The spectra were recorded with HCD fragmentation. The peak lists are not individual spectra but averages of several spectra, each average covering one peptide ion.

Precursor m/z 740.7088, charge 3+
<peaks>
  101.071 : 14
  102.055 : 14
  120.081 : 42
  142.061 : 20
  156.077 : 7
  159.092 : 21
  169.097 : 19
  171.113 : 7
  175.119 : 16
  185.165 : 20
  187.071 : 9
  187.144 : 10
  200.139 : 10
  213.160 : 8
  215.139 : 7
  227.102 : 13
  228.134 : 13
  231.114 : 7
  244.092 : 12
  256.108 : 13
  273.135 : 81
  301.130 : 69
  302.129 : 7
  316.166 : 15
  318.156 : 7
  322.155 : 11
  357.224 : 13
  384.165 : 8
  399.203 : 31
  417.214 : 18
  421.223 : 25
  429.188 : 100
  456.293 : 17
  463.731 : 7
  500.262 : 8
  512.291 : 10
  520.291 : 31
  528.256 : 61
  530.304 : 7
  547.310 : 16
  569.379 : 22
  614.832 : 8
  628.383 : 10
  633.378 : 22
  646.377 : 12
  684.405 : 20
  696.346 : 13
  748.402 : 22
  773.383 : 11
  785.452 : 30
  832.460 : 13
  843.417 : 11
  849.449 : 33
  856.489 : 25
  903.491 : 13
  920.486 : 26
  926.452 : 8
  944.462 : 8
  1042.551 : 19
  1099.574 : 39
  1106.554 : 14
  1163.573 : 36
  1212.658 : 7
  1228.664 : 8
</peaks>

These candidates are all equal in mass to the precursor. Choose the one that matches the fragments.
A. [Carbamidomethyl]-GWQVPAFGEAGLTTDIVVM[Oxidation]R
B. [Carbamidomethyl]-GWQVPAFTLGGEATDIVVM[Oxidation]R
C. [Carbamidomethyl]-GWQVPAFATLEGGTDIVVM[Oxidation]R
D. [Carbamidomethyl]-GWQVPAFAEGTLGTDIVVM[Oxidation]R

Which one? B, [Carbamidomethyl]-GWQVPAFTLGGEATDIVVM[Oxidation]R. b and y ions matched: 12 for A, 16 for B, 12 for C and 12 for D.

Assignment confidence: almost certain
Annotated peaks: {"y1": 175.119, "y2": 322.155, "y3": 421.223, "y4": 520.291, "y5": 633.378, "y6": 748.402, "y7": 849.449, "y8": 920.486, "y10": 1106.554, "y11": 1163.573, "b2": 301.130, "b3": 429.188, "b4": 528.256, "b6": 696.346, "b7": 843.417, "b8": 944.462, "y3-CH4SO": 357.224, "y4-CH4SO": 456.293, "y5-CH4SO": 569.379, "y6-CH4SO": 684.405, "y7-CH4SO": 785.452, "y8-CH4SO": 856.489, "y10-CH4SO": 1042.551, "y11-CH4SO": 1099.574, "y12-CH4SO": 1212.658, "b8-H2O": 926.452, "a2": 273.135, "a4": 500.262, "int PA": 169.097, "int LG": 171.113, "int IV-CO": 185.165, "int GE": 187.071, "int TL-CO": 187.144, "int QV-CO": 200.139, "int IV": 213.160, "int TL": 215.139, "int QV": 228.134, "int GGE": 244.092, "int PAF": 316.166, "int PAFT": 417.214, "int PAFTL": 530.304, "immonium Q": 101.071, "immonium E": 102.055, "immonium F": 120.081, "immonium W": 159.092, "b2 iso1": 302.129}